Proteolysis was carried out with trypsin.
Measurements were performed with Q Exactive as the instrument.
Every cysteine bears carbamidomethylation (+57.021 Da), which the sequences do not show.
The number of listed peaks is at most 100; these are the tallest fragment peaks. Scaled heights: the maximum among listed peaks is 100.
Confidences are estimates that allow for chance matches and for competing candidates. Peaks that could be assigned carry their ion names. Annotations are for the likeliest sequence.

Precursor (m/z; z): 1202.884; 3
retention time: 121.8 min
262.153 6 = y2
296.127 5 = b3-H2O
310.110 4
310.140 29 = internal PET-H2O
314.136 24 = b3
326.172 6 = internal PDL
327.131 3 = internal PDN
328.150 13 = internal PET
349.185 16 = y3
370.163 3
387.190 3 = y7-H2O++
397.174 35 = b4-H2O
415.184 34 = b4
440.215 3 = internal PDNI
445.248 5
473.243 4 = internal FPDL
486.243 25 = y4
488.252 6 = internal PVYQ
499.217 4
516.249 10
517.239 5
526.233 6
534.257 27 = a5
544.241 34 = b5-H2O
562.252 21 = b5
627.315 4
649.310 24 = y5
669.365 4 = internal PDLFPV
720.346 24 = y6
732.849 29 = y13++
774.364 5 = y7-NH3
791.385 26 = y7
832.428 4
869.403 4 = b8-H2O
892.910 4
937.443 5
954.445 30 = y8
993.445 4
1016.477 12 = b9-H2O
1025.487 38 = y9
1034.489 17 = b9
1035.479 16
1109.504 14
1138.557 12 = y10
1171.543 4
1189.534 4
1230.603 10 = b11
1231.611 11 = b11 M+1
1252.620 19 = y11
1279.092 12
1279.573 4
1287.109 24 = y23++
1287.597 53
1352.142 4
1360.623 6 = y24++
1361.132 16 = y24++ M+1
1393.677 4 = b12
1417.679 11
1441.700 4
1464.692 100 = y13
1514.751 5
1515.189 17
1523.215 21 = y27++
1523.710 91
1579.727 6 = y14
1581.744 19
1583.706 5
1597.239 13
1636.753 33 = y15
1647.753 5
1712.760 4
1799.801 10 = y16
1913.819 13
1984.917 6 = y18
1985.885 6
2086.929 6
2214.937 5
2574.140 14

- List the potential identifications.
  - SPETFPDLFPVYQTANYGDPDNIAYAAYHSSR (firm, 99%)

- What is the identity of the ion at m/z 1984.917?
  The signal at m/z 1984.917 is annotated y18: the last 18 residues (ANYGDPDNIAYAAYHSSR), charge 1+.

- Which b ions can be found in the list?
  b3, b4, b5, b9, b11 and b12.

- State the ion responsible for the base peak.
  The annotation at m/z 1464.692 is y13, which stands for the last 13 residues (PDNIAYAAYHSSR), charge 1+.

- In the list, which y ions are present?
  y2, y3, y4, y5, y6, y7, y8, y9, y10, y11, y13, y14, y15, y16, y18, y23, y24 and y27.